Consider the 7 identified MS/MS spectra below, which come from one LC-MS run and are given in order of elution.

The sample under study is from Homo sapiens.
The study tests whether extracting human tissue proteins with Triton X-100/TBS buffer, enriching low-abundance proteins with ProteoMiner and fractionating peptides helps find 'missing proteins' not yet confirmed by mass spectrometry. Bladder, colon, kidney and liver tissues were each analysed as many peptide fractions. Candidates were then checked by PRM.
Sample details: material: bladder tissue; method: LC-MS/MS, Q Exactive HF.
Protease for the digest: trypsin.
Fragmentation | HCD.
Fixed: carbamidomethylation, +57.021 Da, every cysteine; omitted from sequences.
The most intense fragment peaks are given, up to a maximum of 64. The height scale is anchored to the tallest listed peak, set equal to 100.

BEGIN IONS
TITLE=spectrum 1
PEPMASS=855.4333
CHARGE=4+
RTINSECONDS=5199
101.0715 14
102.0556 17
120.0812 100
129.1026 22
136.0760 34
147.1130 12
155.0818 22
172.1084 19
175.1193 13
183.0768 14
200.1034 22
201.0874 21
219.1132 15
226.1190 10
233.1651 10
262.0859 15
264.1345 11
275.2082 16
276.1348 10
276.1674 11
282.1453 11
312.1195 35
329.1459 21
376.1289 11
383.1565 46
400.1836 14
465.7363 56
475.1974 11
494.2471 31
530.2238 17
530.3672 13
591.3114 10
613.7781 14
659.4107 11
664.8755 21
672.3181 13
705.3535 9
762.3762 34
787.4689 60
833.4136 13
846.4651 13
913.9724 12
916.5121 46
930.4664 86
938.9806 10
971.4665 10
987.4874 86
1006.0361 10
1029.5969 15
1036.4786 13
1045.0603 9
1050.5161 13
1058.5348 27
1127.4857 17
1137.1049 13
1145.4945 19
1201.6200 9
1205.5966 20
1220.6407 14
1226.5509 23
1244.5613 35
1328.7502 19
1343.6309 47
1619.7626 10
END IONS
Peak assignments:
| m/z | ion |
|---|---|
| 147.1130 | y1 |
| 275.2082 | y2 |
| 530.3672 | y5 |
| 659.4107 | y6 |
| 787.4689 | y8 |
| 916.5121 | y9 |
| 1029.5969 | y10 |
| 1328.7502 | y13 |
| 664.8755 | y13^2+ |
| 913.9724 | y17^2+ |
| 1006.0361 | y19^2+ |
| 1137.1049 | y21^2+ |
| 1201.6200 | y22^2+ |
| 200.1034 | b2 |
| 329.1459 | b3 |
| 400.1836 | b4 |
| 129.1026 | y1-H2O |
| 183.0768 | b2-NH3 |
| 312.1195 | b3-NH3 |
| 383.1565 | b4-NH3 |
| 530.2238 | b5-NH3 |
| 1036.4786 | b18-H2O^2+ |
| 101.0715 | a1 |
| 172.1084 | a2 |
| 201.0874 | internal AE |
| 219.1132 | internal AF |
| 102.0556 | imm E |
| 120.0812 | imm F |
| 136.0760 | imm Y |
Interpretation: QAEAFLNNQEYVLAHTEMPTTLEGAEAAIKK at M+1
Confidence: fairly high, 90%
Lower-ranked matches: -
Protein match: Spectrin beta chain, non-erythrocytic 1 (SPTBN1, Q01082); Observed mass: 3417.704 Da (M+1 peak)

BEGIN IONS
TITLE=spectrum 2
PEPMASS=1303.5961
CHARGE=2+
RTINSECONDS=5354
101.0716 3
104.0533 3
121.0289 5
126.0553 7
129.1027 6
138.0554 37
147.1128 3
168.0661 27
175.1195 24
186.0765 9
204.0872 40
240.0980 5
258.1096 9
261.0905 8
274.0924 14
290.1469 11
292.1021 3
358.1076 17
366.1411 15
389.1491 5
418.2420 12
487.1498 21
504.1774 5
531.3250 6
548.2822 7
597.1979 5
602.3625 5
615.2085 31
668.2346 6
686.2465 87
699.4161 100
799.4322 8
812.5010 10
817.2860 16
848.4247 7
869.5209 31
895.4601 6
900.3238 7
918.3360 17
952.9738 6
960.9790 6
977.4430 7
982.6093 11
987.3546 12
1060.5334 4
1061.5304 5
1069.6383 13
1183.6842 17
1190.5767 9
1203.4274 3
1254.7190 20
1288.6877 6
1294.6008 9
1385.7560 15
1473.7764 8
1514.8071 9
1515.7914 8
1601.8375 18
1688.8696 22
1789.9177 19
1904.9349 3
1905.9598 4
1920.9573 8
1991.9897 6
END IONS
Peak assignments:
| m/z | ion |
|---|---|
| 175.1195 | y1 |
| 290.1469 | y2 |
| 418.2420 | y3 |
| 531.3250 | y4 |
| 602.3625 | y5 |
| 699.4161 | y6 |
| 812.5010 | y7 |
| 869.5209 | y8 |
| 982.6093 | y9 |
| 1069.6383 | y10 |
| 1183.6842 | y11 |
| 1254.7190 | y12 |
| 1385.7560 | y13 |
| 1514.8071 | y14 |
| 1601.8375 | y15 |
| 1688.8696 | y16 |
| 1789.9177 | y17 |
| 895.4601 | y17^2+ |
| 1920.9573 | y18 |
| 960.9790 | y18^2+ |
| 1991.9897 | y19 |
| 1060.5334 | y20^2+ |
| 1190.5767 | y22^2+ |
| 358.1076 | b3 |
| 487.1498 | b4 |
| 615.2085 | b5 |
| 686.2465 | b6 |
| 817.2860 | b7 |
| 918.3360 | b8 |
| 597.1979 | b5-H2O |
| 668.2346 | b6-H2O |
| 900.3238 | b8-H2O |
| 987.3546 | b9-H2O |
| 1203.4274 | b11-H2O |
| 1294.6008 | parent-H2O^2+ |
| 240.0980 | internal EQ-H2O |
| 258.1096 | internal EQ |
| 261.0905 | internal ME |
| 389.1491 | internal MEQ |
| 504.1774 | internal DMEQ |
| 101.0716 | imm Q |
| 104.0533 | imm M |
Interpretation: [Gln->pyro-Glu]-QDMEQAMTSSEMANSLGLPALKDR
Confidence: high, 99%
Lower-ranked matches: -
Protein match: ADP-ribosylation factor-like protein 1 (ARL1, P40616); Observed mass: 2605.178 Da

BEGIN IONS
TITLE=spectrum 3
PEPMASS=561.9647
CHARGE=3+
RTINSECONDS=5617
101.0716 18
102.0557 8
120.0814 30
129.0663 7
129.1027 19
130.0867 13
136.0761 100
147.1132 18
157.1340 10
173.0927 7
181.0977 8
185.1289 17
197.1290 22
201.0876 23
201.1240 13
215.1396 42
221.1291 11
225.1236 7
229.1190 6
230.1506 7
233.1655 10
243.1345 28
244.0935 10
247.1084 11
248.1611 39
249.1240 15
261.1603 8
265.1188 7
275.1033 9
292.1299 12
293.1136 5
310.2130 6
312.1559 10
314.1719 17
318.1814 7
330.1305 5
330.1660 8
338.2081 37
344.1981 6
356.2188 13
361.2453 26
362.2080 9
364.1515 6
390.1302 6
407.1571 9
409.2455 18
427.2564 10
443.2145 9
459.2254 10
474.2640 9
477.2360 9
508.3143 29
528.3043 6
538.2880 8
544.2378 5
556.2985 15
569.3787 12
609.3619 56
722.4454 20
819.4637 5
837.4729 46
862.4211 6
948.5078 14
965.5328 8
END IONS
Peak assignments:
| m/z | ion |
|---|---|
| 147.1132 | y1 |
| 248.1611 | y2 |
| 361.2453 | y3 |
| 508.3143 | y4 |
| 609.3619 | y5 |
| 722.4454 | y6 |
| 837.4729 | y7 |
| 965.5328 | y8 |
| 243.1345 | b2 |
| 356.2188 | b3 |
| 427.2564 | b4 |
| 556.2985 | b5 |
| 129.1027 | y1-H2O |
| 130.0867 | y1-NH3 |
| 230.1506 | y2-H2O |
| 819.4637 | y7-H2O |
| 948.5078 | y8-NH3 |
| 474.2640 | y8-H2O^2+ |
| 225.1236 | b2-H2O |
| 338.2081 | b3-H2O |
| 409.2455 | b4-H2O |
| 538.2880 | b5-H2O |
| 102.0557 | a1 |
| 215.1396 | a2 |
| 528.3043 | a5 |
| 157.1340 | internal LA-CO |
| 173.0927 | internal AE-CO |
| 185.1289 | internal LA |
| 201.0876 | internal AE |
| 201.1240 | internal DL-CO |
| 221.1291 | internal TF-CO |
| 229.1190 | internal DL |
| 233.1655 | internal FL-CO |
| 244.0935 | internal QD |
| 249.1240 | internal TF |
| 261.1603 | internal FL |
| 265.1188 | internal EY-CO |
| 275.1033 | internal EY-H2O |
| 292.1299 | internal YQ |
| 293.1136 | internal EY |
| 312.1559 | internal DLT-H2O |
| 314.1719 | internal LAE |
| 330.1660 | internal DLT |
| 344.1981 | internal LTF-H2O |
| 362.2080 | internal LTF |
| 364.1515 | internal AEY |
| 407.1571 | internal YQD |
| 477.2360 | internal LAEY |
| 101.0716 | imm Q |
| 120.0814 | imm F |
| 136.0761 | imm Y |
Interpretation: ELLAEYQDLTFLTK
Confidence: high, 99%
Lower-ranked matches: -
Protein match: Calcium and integrin-binding protein 1 (CIB1, Q99828); Observed mass: 1682.872 Da

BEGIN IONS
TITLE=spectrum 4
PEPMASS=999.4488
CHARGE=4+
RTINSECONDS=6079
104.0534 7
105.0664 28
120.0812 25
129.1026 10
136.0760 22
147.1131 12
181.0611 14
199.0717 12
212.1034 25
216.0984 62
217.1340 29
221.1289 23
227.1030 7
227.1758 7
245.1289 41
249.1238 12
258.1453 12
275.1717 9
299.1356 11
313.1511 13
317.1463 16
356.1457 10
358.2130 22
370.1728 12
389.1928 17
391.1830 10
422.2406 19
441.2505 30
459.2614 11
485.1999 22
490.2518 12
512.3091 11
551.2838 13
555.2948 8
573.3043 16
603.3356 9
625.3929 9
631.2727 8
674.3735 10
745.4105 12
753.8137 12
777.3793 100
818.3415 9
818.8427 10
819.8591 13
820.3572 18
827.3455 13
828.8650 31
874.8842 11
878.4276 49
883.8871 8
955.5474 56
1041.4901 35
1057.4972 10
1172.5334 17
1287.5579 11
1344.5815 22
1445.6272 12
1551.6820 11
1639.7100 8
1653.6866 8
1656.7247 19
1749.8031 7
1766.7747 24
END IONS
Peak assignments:
| m/z | ion |
|---|---|
| 147.1131 | y1 |
| 275.1717 | y2 |
| 422.2406 | y3 |
| 551.2838 | y4 |
| 777.3793 | y6 |
| 389.1928 | y6^2+ |
| 878.4276 | y7 |
| 1041.4901 | y8 |
| 1172.5334 | y9 |
| 1287.5579 | y10 |
| 1344.5815 | y11 |
| 1445.6272 | y12 |
| 1656.7247 | y14 |
| 828.8650 | y14^2+ |
| 216.0984 | b2 |
| 317.1463 | b3 |
| 753.8137 | b13^2+ |
| 1653.6866 | b14 |
| 827.3455 | b14^2+ |
| 1766.7747 | b15 |
| 883.8871 | b15^2+ |
| 129.1026 | y1-H2O |
| 258.1453 | y2-NH3 |
| 1639.7100 | y14-NH3 |
| 819.8591 | y14-H2O^2+ |
| 820.3572 | y14-NH3^2+ |
| 199.0717 | b2-NH3 |
| 299.1356 | b3-H2O |
| 370.1728 | b4-H2O |
| 818.3415 | b14-H2O^2+ |
| 874.8842 | b15-H2O^2+ |
| 212.1034 | internal NP |
| 217.1340 | internal PF-CO |
| 227.1030 | internal PE |
| 245.1289 | internal PF |
| 313.1511 | internal TNP |
| 356.1457 | internal PEE |
| 358.2130 | internal FLP |
| 459.2614 | internal PFLT |
| 485.1999 | internal PNTGD |
| 573.3043 | internal PFLTN |
| 631.2727 | internal PEEFQ |
| 104.0534 | imm M |
| 120.0812 | imm F |
| 136.0760 | imm Y |
| 818.8427 | b14-H2O^2+ M+1 |
Interpretation: SQTAEYMQSHVEDFLPFLTNPNTGDMYTPEEFQK
Confidence: high, 99%
Lower-ranked matches: -
Protein match: Deubiquitinase OTUD6B (OTUD6B, Q8N6M0); Observed mass: 3993.766 Da

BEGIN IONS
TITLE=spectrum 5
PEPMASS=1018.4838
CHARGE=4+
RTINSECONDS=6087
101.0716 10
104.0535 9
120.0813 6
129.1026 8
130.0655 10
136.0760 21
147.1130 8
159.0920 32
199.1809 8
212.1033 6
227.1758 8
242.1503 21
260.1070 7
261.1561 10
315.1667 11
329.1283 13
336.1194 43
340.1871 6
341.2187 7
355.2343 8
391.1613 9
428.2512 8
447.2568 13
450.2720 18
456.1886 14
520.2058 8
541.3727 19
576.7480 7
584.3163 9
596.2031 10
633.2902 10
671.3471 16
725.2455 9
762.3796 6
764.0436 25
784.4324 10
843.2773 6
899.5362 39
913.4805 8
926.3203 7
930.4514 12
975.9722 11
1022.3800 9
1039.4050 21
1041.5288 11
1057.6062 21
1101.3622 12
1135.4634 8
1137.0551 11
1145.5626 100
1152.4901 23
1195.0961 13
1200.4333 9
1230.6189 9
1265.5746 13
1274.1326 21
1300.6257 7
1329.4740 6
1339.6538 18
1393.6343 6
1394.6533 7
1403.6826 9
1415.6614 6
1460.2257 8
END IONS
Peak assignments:
| m/z | ion |
|---|---|
| 147.1130 | y1 |
| 261.1561 | y2 |
| 447.2568 | y4 |
| 584.3163 | y5 |
| 671.3471 | y6 |
| 784.4324 | y7 |
| 913.4805 | y8 |
| 1041.5288 | y9 |
| 1300.6257 | y11 |
| 1415.6614 | y12 |
| 975.9722 | y17^2+ |
| 1145.5626 | y20^2+ |
| 764.0436 | y20^3+ |
| 1195.0961 | y21^2+ |
| 1230.6189 | y22^2+ |
| 1274.1326 | y23^2+ |
| 1339.6538 | y24^2+ |
| 1403.6826 | y25^2+ |
| 1460.2257 | y26^2+ |
| 336.1194 | b3 |
| 596.2031 | b5 |
| 725.2455 | b6 |
| 926.3203 | b8 |
| 1039.4050 | b9 |
| 1152.4901 | b10 |
| 1265.5746 | b11 |
| 1393.6343 | b12 |
| 129.1026 | y1-H2O |
| 1137.0551 | y20-NH3^2+ |
| 1022.3800 | b9-NH3 |
| 1135.4634 | b10-NH3 |
| 199.1809 | internal LL-CO |
| 227.1758 | internal LL |
| 242.1503 | internal IQ |
| 260.1070 | internal QM |
| 315.1667 | internal SNL |
| 340.1871 | internal PLE |
| 341.2187 | internal NLL |
| 355.2343 | internal LIQ |
| 428.2512 | internal SNLL |
| 101.0716 | imm Q |
| 104.0535 | imm M |
| 136.0760 | imm Y |
Interpretation: YGDMEESNLLIQMSAVPLEHGEVIDCVQELSHSVNK
Confidence: high, 99%
Lower-ranked matches: -
Protein match: Conserved oligomeric Golgi complex subunit 7 (COG7, P83436); Observed mass: 4069.906 Da

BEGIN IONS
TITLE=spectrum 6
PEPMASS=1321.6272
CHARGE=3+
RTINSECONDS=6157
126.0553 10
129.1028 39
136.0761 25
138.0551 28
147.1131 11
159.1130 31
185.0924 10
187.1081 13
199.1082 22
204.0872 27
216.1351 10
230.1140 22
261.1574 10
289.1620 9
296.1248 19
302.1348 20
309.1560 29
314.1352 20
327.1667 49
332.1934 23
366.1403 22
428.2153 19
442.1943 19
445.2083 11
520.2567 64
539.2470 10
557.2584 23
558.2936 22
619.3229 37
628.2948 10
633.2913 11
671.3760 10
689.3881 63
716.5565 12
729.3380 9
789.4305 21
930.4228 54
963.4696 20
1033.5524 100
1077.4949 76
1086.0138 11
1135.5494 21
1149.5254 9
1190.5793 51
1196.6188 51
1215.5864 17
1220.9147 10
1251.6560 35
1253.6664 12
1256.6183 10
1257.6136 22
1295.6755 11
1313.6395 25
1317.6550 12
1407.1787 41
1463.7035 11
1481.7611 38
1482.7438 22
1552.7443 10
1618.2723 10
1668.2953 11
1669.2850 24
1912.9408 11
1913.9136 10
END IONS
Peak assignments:
| m/z | ion |
|---|---|
| 147.1131 | y1 |
| 261.1574 | y2 |
| 332.1934 | y3 |
| 520.2567 | y5 |
| 619.3229 | y6 |
| 789.4305 | y8 |
| 1033.5524 | y10 |
| 1196.6188 | y11 |
| 1295.6755 | y12 |
| 1481.7611 | y14 |
| 1912.9408 | y18 |
| 1086.0138 | y20^2+ |
| 1135.5494 | y21^2+ |
| 1256.6183 | y23^2+ |
| 1407.1787 | y26^2+ |
| 1552.7443 | y28^2+ |
| 1220.9147 | y33^3+ |
| 187.1081 | b2 |
| 302.1348 | b3 |
| 628.2948 | b6 |
| 729.3380 | b7 |
| 129.1028 | y1-H2O |
| 1077.4949 | y20-NH3^2+ |
| 159.1130 | a2 |
| 199.1082 | internal PT |
| 230.1140 | internal TQ |
| 296.1248 | internal DPT-H2O |
| 309.1560 | internal PTQ-H2O |
| 314.1352 | internal DPT |
| 327.1667 | internal PTQ |
| 428.2153 | internal PTQT |
| 442.1943 | internal DPTQ |
| 557.2584 | internal PTQTE |
| 136.0761 | imm Y |
Interpretation: SVDPTQTEYQGMIEIVEEGDMKGEVYPFGIVGMANK at M+1
Confidence: fairly high, 90%
Lower-ranked matches: -
Protein match: Cold shock domain-containing protein E1 (CSDE1, O75534); Observed mass: 3961.860 Da (M+1 peak)

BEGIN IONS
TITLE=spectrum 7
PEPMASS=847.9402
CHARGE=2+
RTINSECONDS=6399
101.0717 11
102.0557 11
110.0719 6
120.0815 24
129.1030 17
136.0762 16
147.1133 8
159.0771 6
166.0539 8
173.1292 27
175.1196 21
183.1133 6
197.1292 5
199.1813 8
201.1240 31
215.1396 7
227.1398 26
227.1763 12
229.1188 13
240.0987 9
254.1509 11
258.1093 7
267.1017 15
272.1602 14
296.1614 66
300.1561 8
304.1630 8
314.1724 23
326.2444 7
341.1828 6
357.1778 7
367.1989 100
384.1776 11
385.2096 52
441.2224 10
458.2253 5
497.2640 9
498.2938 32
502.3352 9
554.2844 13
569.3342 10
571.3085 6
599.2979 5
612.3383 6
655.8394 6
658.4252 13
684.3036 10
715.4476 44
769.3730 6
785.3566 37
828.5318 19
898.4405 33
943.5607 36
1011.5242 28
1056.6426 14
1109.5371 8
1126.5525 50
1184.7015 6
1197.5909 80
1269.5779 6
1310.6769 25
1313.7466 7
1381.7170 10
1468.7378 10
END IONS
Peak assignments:
| m/z | ion |
|---|---|
| 175.1196 | y1 |
| 304.1630 | y2 |
| 441.2224 | y3 |
| 684.3036 | y5 |
| 785.3566 | y6 |
| 898.4405 | y7 |
| 1011.5242 | y8 |
| 1126.5525 | y9 |
| 1197.5909 | y10 |
| 599.2979 | y10^2+ |
| 1310.6769 | y11 |
| 655.8394 | y11^2+ |
| 1381.7170 | y12 |
| 1468.7378 | y13 |
| 227.1398 | b2 |
| 314.1724 | b3 |
| 385.2096 | b4 |
| 498.2938 | b5 |
| 569.3342 | b6 |
| 497.2640 | y8-H2O^2+ |
| 296.1614 | b3-H2O |
| 367.1989 | b4-H2O |
| 159.0771 | internal SA |
| 173.1292 | internal LS-CO |
| 183.1133 | internal LS-H2O |
| 197.1292 | internal LT-H2O |
| 199.1813 | internal LL-CO |
| 201.1240 | internal LS |
| 215.1396 | internal LT |
| 227.1763 | internal LL |
| 229.1188 | internal DL |
| 254.1509 | internal LSA-H2O |
| 272.1602 | internal LSA |
| 300.1561 | internal IAD |
| 458.2253 | internal LTNE |
| 102.0557 | imm E |
| 110.0719 | imm H |
Interpretation: [Acetyl]-ALSAIADLLTNEHER
Confidence: high, 99%
Lower-ranked matches: -
Protein match: Catenin delta-1 (CTNND1, O60716); Observed mass: 1693.866 Da